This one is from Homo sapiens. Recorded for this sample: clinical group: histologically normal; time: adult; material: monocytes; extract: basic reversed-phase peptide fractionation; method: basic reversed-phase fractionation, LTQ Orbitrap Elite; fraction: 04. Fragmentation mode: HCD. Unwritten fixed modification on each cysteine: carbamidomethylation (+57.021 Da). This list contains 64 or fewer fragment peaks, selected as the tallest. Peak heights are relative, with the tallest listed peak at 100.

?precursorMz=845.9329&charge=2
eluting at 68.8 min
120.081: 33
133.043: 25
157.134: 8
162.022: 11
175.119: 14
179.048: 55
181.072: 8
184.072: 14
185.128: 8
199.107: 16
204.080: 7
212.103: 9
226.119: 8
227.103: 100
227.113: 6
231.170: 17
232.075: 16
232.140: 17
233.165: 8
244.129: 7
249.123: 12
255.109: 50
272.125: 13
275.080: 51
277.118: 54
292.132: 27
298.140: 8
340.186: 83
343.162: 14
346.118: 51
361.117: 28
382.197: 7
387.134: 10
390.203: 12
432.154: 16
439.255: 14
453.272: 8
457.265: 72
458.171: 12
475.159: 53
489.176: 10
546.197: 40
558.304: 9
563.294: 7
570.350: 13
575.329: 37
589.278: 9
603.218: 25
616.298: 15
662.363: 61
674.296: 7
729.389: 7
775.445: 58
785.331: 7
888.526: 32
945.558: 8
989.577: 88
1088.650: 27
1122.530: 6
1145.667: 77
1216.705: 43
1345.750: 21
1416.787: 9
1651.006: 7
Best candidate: [Carbamyl]-ACAEAGVTLISPFVGR
Confidence: very strong, 99%
Close rivals: -
PTMs: carbamylation on the N-terminus; Molecular formula: C73H119N21O23S; Matched intensity: 53%; Bond coverage: 12 of 15; Organism: Homo sapiens; Observed mass: 1689.851 Da
Interpreted peaks:
m/z 120.081: imm. F
m/z 133.043: imm. C(cam)
m/z 175.119: y1
m/z 204.080: internal CA-CO
m/z 232.075: internal CA
m/z 232.140: y2
m/z 272.125: internal AEA
m/z 275.080: b2
m/z 346.118: b3
m/z 361.117: internal CAE
m/z 432.154: internal CAEA
m/z 475.159: b4
m/z 546.197: b5
m/z 558.304: y5-NH3
m/z 575.329: y5
m/z 603.218: b6
m/z 662.363: y6
m/z 775.445: y7
m/z 785.331: b8-H2O
m/z 888.526: y8
m/z 989.577: y9
m/z 1088.650: y10
m/z 1145.667: y11
m/z 1216.705: y12
m/z 1345.750: y13
m/z 1416.787: y14